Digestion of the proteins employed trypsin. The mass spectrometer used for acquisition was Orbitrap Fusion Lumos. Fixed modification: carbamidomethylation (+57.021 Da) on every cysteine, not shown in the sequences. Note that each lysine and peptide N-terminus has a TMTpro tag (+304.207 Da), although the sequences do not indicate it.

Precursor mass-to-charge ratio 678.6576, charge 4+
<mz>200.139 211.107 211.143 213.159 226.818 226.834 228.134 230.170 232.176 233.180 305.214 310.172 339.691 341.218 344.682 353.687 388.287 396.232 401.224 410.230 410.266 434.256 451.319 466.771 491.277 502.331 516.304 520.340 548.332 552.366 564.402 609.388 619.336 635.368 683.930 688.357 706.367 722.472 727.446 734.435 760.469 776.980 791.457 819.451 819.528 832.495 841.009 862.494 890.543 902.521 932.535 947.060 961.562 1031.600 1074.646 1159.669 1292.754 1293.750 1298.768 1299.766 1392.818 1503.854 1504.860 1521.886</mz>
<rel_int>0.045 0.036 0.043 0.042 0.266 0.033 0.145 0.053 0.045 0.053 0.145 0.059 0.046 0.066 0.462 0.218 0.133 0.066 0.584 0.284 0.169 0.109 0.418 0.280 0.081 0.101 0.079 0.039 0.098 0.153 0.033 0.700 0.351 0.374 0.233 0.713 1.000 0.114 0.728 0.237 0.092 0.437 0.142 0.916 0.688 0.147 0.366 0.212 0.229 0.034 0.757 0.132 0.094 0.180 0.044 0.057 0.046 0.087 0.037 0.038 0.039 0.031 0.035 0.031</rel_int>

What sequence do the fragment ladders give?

Since the precursor at m/z 678.6576 has charge 4+, its neutral mass is 2710.601 Da.

y series from the C-terminal end, starting value H2O + H+ (19.018):
y1 451.319: +432.301 = K(+304.21)
y2 552.366: +101.047 = T
y3 609.388: +57.022 = G
y4 722.472: +113.084 = L/I
y5 819.528: +97.056 = P
Last y -> MH+ (whole peptide): 1892.08 = unidentified residues

For the b series, read from the N-terminus and start from a proton (1.007):
b1 434.256: +433.249 = E with the terminal +304.21
b2 491.277: +57.021 = G
b3 619.336: +128.059 = Q
b4 706.367: +87.031 = S
b5 819.451: +113.084 = L/I
b6 932.535: +113.084 = L/I
b7 1031.600: +99.065 = V
b8 1159.669: +128.069 = Q

The complement of y 819.528 lies 733.42 from b 1159.669: unidentified residues

Reading, N- to C-terminus: EGQSLLVQ[733.42]PLGTK (unresolved stretches are given as masses). Read L as L or I.

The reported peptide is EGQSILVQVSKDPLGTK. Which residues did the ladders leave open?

The gap of 733.42 is VSK[+304.2071]D, calculated 733.429.
Its calculated mass is 2710.605 Da, and the precursor gives 2710.601.

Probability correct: 99%
What each peak is:
mz,ion
200.139,int(VQ-28)
211.143,int(PL)
213.159,int(LV)
228.134,int(VQ)
305.214,cleaved tag
341.218,int(LVQ)
410.266,y5(2+)
434.256,b1
451.319,y1
491.277,b2
502.331,int(SK-18)
520.340,int(SK)
548.332,int(KD)
552.366,y2
609.388,y3
619.336,b3
635.368,int(SKD)
683.930,y7(2+)
688.357,b4-18
706.367,b4
722.472,y4
727.446,y8(2+)
734.435,int(VSKD)
776.980,y9(2+)
791.457,a5
819.451,b5
819.528,y5
832.495,y10-17(2+)
841.009,y10(2+)
890.543,y11(2+)
932.535,b6
1031.600,b7
1159.669,b8